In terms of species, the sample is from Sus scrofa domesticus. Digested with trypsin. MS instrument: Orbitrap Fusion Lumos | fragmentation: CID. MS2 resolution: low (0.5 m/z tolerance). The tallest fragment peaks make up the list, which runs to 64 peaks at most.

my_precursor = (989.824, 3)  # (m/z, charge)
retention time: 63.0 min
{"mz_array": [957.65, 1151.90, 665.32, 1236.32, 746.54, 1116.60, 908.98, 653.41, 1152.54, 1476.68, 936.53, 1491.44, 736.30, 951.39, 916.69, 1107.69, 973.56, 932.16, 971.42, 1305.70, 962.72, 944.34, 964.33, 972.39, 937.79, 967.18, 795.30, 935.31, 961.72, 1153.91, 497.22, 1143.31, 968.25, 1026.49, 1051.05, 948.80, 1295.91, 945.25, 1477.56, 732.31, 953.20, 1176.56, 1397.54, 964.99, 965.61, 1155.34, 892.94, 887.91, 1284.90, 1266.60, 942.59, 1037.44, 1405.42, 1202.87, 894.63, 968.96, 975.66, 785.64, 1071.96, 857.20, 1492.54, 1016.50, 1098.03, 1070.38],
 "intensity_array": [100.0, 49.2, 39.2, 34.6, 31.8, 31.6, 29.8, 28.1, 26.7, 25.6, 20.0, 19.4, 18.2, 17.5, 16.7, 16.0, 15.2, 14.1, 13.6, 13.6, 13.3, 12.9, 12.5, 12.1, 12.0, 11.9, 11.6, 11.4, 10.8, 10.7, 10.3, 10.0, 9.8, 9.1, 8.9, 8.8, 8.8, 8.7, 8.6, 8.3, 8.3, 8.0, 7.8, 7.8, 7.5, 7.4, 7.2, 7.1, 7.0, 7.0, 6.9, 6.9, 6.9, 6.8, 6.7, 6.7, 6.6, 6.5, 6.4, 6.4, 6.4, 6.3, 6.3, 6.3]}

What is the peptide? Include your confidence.
1. [TMT6plex]-QNTHFSTMEWPIDGGTSLAPAPPQR	very high, 99%

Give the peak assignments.
1151.90 b19++; 665.32 y6; 1236.32 b21++; 746.54 b10++; 1116.60 b18++; 908.98 b13++; 653.41 b9++; 1476.68 y15; 936.53 y9; 1491.44 b10; 736.30 y7; 1107.69 b18-H2O++; 1305.70 y24++ or b9; 944.34 b6; 937.79 b14++; 961.72 y18++; 497.22 y4; 1051.05 b17-H2O++; 945.25 b6 M+1; 1477.56 y15 M+1; 1176.56 b8; 1284.90 b22++; 1266.60 y13; 1037.44 y10; 857.20 b5; 1492.54 b10 M+1; 1016.50 b16++

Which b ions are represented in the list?
b5, b6, b8, b9, b10, b13, b14, b16, b18, b19, b21 and b22.

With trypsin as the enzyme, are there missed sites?
None present.

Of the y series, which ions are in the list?
y4, y6, y7, y9, y10, y13, y15 and y18.

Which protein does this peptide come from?
LLGL scribble cell polarity complex component 2 (A0A8D1IVQ8), residues 589 to 613 (not unique: other genes encoding it, 25).